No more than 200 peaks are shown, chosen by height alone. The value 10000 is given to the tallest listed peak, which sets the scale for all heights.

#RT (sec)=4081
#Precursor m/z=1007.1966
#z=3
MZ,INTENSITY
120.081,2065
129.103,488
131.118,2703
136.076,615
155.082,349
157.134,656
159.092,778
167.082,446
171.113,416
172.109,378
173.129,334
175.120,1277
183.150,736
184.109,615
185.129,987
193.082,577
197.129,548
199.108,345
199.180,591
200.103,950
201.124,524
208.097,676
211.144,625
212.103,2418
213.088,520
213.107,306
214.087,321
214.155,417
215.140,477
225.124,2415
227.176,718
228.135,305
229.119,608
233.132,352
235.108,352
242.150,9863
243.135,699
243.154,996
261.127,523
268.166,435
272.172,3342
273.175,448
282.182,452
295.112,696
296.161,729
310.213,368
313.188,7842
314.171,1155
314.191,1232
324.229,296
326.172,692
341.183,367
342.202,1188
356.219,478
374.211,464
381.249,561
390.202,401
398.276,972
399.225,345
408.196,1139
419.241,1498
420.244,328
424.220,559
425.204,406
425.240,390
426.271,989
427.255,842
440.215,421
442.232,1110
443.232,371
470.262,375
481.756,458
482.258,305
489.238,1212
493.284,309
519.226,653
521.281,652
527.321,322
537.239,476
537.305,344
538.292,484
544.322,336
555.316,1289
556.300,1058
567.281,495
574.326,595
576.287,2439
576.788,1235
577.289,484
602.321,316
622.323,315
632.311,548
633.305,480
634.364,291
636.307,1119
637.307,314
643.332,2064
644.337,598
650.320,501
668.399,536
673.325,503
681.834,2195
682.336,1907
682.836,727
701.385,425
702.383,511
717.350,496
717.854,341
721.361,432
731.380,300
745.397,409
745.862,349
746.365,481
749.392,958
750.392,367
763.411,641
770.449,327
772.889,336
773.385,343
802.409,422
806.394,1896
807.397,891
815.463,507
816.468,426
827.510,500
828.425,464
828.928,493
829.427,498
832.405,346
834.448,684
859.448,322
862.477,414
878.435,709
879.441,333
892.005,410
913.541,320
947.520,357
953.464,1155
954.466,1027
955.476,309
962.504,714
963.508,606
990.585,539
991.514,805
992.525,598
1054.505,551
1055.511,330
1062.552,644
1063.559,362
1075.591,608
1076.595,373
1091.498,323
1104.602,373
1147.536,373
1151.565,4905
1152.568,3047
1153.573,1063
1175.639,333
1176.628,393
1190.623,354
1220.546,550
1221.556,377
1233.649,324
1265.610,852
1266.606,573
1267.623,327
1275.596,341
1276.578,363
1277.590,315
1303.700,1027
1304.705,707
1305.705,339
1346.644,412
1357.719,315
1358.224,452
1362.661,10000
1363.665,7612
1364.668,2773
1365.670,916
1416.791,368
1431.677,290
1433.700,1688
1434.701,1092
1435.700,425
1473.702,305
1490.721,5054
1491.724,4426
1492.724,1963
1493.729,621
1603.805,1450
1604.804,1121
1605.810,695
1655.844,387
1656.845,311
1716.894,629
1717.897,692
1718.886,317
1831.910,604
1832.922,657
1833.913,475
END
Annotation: 120.081 imm F, 136.076 imm Y, 157.134 internal-AI-CO, 171.113 internal-LG, 172.109 internal-QA-CO, 175.120 y1, 184.109 internal-PN-CO, 185.129 internal-AI, 199.108 internal-PT, 199.180 internal-LL-CO, 200.103 internal-QA, 201.124 internal-LD-CO, 212.103 internal-PN, 213.107 internal-PN+i, 214.155 a2, 215.140 internal-IE-CO, 225.124 b2-NH3, 227.176 internal-LL, 229.119 internal-LD, 233.132 internal-M[+15.9949]L-CO, 242.150 b2, 243.135 internal-IE, 243.154 b2+i, 261.127 internal-M[+15.9949]L, 272.172 y2, 273.175 y2+i, 295.112 internal-FM[+15.9949], 296.161 b3-NH3, 313.188 b3, 314.171 internal-AIE, 314.191 b3+i, 342.202 internal-LLD, 356.219 internal-IEL, 374.211 internal-M[+15.9949]LL, 390.202 internal-ELF, 398.276 a4, 399.225 internal-DLLG, 408.196 internal-LFM[+15.9949], 419.241 y3, 420.244 y3+i, 426.271 b4, 427.255 internal-AIEL, 442.232 internal-QAIE, 443.232 internal-QAIE+i, 489.238 internal-M[+15.9949]LLD, 521.281 internal-LFM[+15.9949]L, 527.321 a5, 537.239 internal-ELFM[+15.9949], 537.305 b5-H2O, 538.292 b5-NH3, 555.316 b5, 556.300 y4, 567.281 y9-H2O(2+), 576.287 y9(2+), 576.788 y9(2+)+i, 577.289 y9(2+)+2i, 633.305 y10(2+), 643.332 y5, 644.337 y5+i, 668.399 b6, 673.325 y11-NH3(2+), 681.834 y11(2+), 682.336 y11(2+)+i, 682.836 y11(2+)+2i, 717.350 y12(2+), 717.854 y12(2+)+i, 745.862 y13(2+), 746.365 y13(2+)+i, 802.409 y14(2+), 806.394 y6, 807.397 y6+i, 815.463 b7, 816.468 b7+i, 953.464 y7, 954.466 y7+i, 955.476 y7+2i, 962.504 b8, 963.508 b8+i, 1054.505 y8, 1055.511 y8+i, 1075.591 b9, 1076.595 b9+i, 1151.565 y9, 1152.568 y9+i, 1153.573 y9+2i, 1265.610 y10, 1266.606 y10+i, 1303.700 b11, 1304.705 b11+i, 1305.705 b11+2i, 1362.661 y11, 1363.665 y11+i, 1364.668 y11+2i, 1365.670 y11+3i, 1416.791 b12, 1433.700 y12, 1434.701 y12+i, 1435.700 y12+2i, 1473.702 y13-NH3, 1490.721 y13, 1491.724 y13+i, 1492.724 y13+2i, 1493.729 y13+3i, 1603.805 y14, 1604.804 y14+i, 1605.810 y14+2i, 1716.894 y15, 1717.897 y15+i, 1718.886 y15+2i, 1831.910 y16, 1832.922 y16+i, 1833.913 y16+2i
Possible peptides:
* IQAIELFM[+15.9949]LLDLLGAPNPTFYSHFPR | high, 99%
PTMs: oxidation on M8
Chemical formula: C143H215N33O37S
Theoretical neutral mass: 3018.5677 Da
Precursor mass error: +0.1 ppm
Matched intensity: 77%
Bonds covered: 24 of 25
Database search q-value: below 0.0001
Organism: Homo sapiens

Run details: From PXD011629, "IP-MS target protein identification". Recorded for this sample: material: SDS-PAGE gel band of immunoprecipitate; treatment: immunoprecipitation with monoclonal antibody; extract: antibody pull-down, in-gel digest. Protein digestion was performed with trypsin. MS2 fragmentation method: HCD.